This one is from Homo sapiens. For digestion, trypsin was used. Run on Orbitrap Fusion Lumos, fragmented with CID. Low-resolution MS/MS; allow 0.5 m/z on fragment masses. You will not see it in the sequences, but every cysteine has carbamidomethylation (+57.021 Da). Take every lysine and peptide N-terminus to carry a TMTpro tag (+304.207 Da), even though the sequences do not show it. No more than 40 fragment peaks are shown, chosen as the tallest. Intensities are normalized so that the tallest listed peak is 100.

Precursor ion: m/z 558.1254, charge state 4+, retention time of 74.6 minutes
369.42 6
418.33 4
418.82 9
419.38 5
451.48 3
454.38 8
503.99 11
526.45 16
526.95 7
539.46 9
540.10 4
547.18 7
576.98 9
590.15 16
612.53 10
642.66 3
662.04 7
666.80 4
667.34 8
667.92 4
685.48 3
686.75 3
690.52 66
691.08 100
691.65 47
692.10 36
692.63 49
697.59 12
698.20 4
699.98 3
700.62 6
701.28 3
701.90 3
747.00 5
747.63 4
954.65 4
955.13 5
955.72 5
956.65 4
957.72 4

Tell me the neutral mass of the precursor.
M = (m/z − 1.00728) × 4 = 2228.472 Da.

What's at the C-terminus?
Lysine (K).

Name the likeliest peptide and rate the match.
KVAVATPAKK
Probability correct: 99%

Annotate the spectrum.
b1 2+ at 369.42, b2 2+ at 418.82, y1 at 451.48, b3 2+ at 454.38, b4 2+ at 503.99, y4 2+ at 526.45, b5 2+ at 539.46, y5 2+ at 576.98, b6 2+ at 590.15, y6 2+ at 612.53, y7 2+ at 662.04, y8 2+ at 697.59, y9 2+ at 747.00, y3 at 954.65

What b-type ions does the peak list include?
b1, b2, b3, b4, b5 and b6.

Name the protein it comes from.
Nucleolin (NCL, P19338), residues 71 to 80.

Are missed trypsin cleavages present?
2 missed, following K1 and K9.